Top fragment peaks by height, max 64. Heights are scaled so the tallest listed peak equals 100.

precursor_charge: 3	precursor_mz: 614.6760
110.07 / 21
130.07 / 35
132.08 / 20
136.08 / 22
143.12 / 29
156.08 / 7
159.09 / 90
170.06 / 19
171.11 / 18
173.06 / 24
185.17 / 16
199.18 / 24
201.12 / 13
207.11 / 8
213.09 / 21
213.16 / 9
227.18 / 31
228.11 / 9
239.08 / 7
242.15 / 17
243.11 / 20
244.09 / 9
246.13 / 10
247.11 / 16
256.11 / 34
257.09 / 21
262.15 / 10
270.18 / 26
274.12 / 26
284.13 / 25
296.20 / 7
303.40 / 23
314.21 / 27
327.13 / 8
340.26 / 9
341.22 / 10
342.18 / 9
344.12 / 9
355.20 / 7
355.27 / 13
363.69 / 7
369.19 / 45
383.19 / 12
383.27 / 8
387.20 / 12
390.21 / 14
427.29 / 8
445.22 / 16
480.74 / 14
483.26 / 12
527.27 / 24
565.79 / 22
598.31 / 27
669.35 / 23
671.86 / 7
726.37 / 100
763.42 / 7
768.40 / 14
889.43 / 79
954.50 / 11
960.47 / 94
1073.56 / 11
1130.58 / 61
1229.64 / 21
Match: WSLLLVGIAYGAAHQSR
Assignment confidence: firm
Mods: none | Error: +6.2 ppm | Backbone bonds with an ion: 14 of 16 | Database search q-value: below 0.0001 | Neutral mass: 1841.006 Da | Residues whose order the peaks leave open: W1-S2, S16-R17
Fragment assignments:
m/z 110.07: H immonium
m/z 136.08: Y immonium
m/z 143.12: internal-GI-CO
m/z 159.09: W immonium
m/z 171.11: internal-GI
m/z 185.17: internal-LV-CO
m/z 199.18: internal-LL-CO
m/z 201.12: internal-SL
m/z 213.16: internal-LV
m/z 227.18: internal-LL
m/z 242.15: internal-GIA
m/z 246.13: a2
m/z 256.11: b2-H2O
m/z 262.15: y2
m/z 270.18: internal-LVG
m/z 274.12: b2
m/z 296.20: internal-SLL-H2O
m/z 314.21: internal-SLL
m/z 340.26: internal-LLL
m/z 341.22: internal-VGIA
m/z 363.69: y7 2+
m/z 369.19: b3-H2O
m/z 383.27: internal-LLVG
m/z 387.20: b3
m/z 390.21: y3
m/z 427.29: internal-SLLL
m/z 445.22: y8 2+
m/z 480.74: y9 2+
m/z 527.27: y4
m/z 565.79: y11 2+
m/z 598.31: y5
m/z 669.35: y6
m/z 671.86: y13 2+
m/z 726.37: y7
m/z 889.43: y8
m/z 960.47: y9
m/z 1073.56: y10
m/z 1130.58: y11
m/z 1229.64: y12

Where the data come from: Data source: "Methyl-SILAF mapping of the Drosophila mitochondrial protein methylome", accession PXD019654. The sample was obtained from Drosophila melanogaster. Digestion was done with trypsin. Fragmentation: HCD.